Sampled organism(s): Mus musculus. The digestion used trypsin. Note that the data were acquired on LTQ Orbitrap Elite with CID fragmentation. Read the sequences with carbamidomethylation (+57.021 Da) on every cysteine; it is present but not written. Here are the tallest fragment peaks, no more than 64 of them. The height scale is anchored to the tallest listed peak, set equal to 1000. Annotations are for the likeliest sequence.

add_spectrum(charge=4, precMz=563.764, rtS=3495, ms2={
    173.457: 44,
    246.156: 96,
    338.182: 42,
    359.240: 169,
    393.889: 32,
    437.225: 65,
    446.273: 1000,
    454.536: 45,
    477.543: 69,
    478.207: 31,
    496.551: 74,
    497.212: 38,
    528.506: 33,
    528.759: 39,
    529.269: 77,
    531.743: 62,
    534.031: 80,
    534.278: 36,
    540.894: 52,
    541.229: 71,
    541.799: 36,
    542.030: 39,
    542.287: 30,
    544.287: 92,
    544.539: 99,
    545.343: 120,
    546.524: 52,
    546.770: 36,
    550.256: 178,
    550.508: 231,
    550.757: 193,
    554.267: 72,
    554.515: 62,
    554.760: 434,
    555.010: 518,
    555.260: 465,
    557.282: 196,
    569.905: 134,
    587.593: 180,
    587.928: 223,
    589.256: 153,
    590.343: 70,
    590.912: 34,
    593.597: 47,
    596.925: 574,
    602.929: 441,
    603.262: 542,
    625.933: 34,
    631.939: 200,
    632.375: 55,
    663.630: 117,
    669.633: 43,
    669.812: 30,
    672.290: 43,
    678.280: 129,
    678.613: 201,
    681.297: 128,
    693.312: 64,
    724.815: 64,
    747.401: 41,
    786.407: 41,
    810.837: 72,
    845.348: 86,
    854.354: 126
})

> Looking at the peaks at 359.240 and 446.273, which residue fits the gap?
The interval measures 87.033 and matches serine (S), residue mass 87.032.

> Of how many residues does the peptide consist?
Length: 22 residues.

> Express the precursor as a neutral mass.
First m/z − 1.00728, then × 4: 2251.027 Da.

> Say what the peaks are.
mz,ion
246.156,y2 +AR
359.240,y3 +L
446.273,y4 +S
545.343,y5 +V
632.375,y6 +S
747.401,y7 +D
531.743,b10^2
589.256,b11^2 +D
681.297,b13^2 +PS
454.536,b13^3
724.815,b14^2 +S
810.837,b16^2 +GD
540.894,b16^3
854.354,b17^2 +S
569.905,b17^3
602.929,b18^3 +V
631.939,b19^3 +S
669.633,b20^3 +L
693.312,b21^3 +A
786.407,y8-H2O
437.225,y9-H2O^2
529.269,y11-H2O^2
672.290,b13-H2O^2
845.348,b17-H2O^2
541.229,b16^3 13C
603.262,b18^3 13C

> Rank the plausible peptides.
ALHHAASCDVDPSSGDSVSLAR
ID confidence: near certain, 99%

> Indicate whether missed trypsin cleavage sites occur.
No site was missed.

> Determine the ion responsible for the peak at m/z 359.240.
Identity of m/z 359.240: y3 - the last 3 residues (LAR), charge 1+.

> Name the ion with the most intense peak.
Ion: y4. m/z: 446.273. Corresponds to the last 4 residues (SLAR), charge 1+.